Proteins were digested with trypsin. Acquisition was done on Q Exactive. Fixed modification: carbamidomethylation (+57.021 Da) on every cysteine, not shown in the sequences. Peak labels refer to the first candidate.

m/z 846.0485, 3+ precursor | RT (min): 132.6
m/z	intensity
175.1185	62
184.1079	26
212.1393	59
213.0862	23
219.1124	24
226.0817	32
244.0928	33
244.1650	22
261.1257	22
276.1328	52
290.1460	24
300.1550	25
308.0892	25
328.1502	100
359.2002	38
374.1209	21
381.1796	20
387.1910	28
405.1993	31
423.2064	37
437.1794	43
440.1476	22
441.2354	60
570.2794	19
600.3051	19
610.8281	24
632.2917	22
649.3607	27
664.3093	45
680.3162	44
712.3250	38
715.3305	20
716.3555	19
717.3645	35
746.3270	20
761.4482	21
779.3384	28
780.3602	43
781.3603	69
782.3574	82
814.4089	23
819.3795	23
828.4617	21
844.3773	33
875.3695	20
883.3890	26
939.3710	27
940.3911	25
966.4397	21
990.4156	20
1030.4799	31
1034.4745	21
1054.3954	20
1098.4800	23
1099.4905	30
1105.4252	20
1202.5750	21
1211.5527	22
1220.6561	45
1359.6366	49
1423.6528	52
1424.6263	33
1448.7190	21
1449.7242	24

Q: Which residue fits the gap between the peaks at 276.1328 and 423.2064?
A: The interval measures 147.0736 and matches phenylalanine (F), residue mass 147.0684.

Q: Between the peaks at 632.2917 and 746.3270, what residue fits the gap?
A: The step is 114.0353; asparagine (N) has residue mass 114.0429 and matches it.

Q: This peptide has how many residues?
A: Number of residues: 21.

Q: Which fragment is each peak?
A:
y3 +M(ox)SK	381.1796
y5 +NH	632.2917
y6 +N	746.3270
y7 +H	883.3890
y9 +SQ	1098.4800
y10 +L	1211.5527
y12 +PD	1423.6528
y12^2	712.3250
b2 +M(ox)K	276.1328
b3 +F	423.2064
b8	966.4397
y9-CH4SO	1034.4745
y12-CH4SO	1359.6366
b2-CH4SO	212.1393
b3-H2O	405.1993
b7-H2O	819.3795
y9 M+1	1099.4905

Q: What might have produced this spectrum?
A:
#1 M(ox)KFAVDEEFPDLSQHNNHM(ox)SK: 99%